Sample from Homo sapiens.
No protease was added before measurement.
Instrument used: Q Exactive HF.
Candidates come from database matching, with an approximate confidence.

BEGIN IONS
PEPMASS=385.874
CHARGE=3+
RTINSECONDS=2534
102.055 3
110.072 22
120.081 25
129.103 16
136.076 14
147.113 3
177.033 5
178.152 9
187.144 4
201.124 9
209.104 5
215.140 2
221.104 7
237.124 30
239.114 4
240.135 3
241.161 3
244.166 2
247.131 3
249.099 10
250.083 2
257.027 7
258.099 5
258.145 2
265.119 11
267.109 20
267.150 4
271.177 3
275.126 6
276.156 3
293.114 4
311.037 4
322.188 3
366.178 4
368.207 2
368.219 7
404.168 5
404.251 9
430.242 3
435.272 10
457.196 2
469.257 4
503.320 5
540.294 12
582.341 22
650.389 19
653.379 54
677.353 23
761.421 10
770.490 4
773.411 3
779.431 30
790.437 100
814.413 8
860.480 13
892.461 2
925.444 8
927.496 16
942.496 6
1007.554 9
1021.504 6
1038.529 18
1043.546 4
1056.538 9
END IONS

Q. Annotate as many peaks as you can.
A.
ion	m/z
immonium E	102.06
immonium H	110.07
immonium F	120.08
a2	201.12
internal-HA	209.10
internal-EH-CO	239.11
internal-HH-CO	247.13
internal-EH-H2O	249.10
internal-EH	267.11
y2-NH3	271.18
internal-HH	275.13
b3	366.18
internal-EHH	404.17
y3	435.27
y4	582.34
y5	653.38
y6-NH3	773.41
y6	790.44
y7	927.50
y8-H2O	1038.53
y8	1056.54

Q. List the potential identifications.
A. VEHHAFFRL 0.99

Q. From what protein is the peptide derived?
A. FERM, ARHGEF and pleckstrin domain-containing protein 1 (FARP1, Q9Y4F1), residues 310 to 318; number of other genes with the same peptide: 2.

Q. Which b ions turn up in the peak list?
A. b3.

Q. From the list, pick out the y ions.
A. y3, y4, y5, y6, y7 and y8.